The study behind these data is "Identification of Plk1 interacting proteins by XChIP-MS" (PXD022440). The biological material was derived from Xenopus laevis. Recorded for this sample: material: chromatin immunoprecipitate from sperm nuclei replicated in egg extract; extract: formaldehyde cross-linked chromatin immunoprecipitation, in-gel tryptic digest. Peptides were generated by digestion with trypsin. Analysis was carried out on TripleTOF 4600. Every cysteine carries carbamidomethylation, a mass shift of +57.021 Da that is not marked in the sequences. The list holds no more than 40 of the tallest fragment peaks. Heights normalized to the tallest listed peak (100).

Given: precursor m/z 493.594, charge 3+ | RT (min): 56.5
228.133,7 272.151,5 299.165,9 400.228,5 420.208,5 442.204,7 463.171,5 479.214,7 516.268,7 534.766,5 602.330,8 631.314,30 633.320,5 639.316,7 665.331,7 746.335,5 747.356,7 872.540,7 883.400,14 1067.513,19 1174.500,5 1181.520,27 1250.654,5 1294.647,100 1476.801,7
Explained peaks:
631.314,y6
746.335,y7 +D
883.400,y8 +H
442.204,y8^2+
1067.513,y10 +AI
1294.647,y12 +LN
639.316,y12-NH3^2+
Assignment: AILNAIHDPESNGK
Match confidence: highly likely, 90%
Modifications: none
Bond coverage: 5 of 13
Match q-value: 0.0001